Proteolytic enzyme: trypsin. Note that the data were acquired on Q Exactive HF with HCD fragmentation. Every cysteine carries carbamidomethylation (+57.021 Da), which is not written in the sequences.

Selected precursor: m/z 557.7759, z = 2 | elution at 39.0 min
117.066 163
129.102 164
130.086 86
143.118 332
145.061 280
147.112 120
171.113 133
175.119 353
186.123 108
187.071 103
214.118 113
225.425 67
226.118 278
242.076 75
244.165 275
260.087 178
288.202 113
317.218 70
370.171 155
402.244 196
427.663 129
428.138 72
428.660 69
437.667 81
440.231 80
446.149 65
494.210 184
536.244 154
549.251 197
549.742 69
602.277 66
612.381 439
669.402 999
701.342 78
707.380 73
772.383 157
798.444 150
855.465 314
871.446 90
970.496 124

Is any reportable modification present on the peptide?
None to report.

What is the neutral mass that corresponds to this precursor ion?
The expression (m/z − 1.00728) × 2 evaluates to 1113.537 Da.

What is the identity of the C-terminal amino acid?
R = arginine.

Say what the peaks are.
669.402 y(6) | 612.381 y(5) | 175.119 y(1) | 855.465 y(8) | 145.061 b(2) | 402.244 y(3) | 260.087 b(3) | 117.066 a(2) | 798.444 y(7) | 970.496 y(9) | 288.202 y(2) | 187.071 GE internal | 242.076 b(3)-H2O | 428.138 b(5)-H2O | 446.149 b(5)

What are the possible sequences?
#1 SGDGEGPINIR, secure, 99%

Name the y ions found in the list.
y1, y2, y3, y5, y6, y7, y8 and y9.

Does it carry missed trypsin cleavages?
No site was missed.